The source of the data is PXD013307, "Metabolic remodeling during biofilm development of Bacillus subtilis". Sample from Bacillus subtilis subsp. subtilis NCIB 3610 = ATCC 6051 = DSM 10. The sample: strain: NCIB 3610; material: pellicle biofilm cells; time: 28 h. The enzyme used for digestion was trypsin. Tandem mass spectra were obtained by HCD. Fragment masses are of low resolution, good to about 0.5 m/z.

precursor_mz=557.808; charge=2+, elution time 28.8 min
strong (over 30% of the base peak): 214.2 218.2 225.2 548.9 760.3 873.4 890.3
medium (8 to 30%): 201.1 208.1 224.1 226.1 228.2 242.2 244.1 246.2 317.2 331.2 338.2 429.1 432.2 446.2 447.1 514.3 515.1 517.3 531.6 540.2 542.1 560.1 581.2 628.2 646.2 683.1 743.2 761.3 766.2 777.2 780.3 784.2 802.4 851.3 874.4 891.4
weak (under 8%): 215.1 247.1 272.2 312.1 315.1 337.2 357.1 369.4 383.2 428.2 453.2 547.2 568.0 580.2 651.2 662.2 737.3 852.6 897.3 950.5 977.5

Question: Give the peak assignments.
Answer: 214.2: a2+ | 224.1: b2-H2O+ | 225.2: b2-NH3+ | 228.2: y2-H2O+ | 242.2: b2+ | 246.2: y2+ | 317.2: y3+ | 337.2: b3-H2O+ | 338.2: b3-NH3+ | 446.2: y4+ | 517.3: y5+ | 548.9: parent-H2O++ | 580.2: b5-H2O+ | 581.2: b5-NH3+ | 646.2: y6+ | 651.2: b6-H2O+ | 760.3: y7+ | 761.3: y7+ isotope | 780.3: b7-H2O+ | 851.3: b8-H2O+ | 873.4: y8+ | 874.4: y8+ isotope | 950.5: b9-H2O+

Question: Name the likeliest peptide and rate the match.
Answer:
- QILNEAEAVK | 0.99

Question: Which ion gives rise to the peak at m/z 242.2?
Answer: The peak at m/z 242.2 belongs to b2+, i.e. the first 2 residues (QI), charge 1+.

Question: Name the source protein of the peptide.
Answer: 3-dehydroquinate dehydratase (aroD, P35146), residues 29 to 38.

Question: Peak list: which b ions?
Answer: b2.

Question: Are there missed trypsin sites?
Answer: No.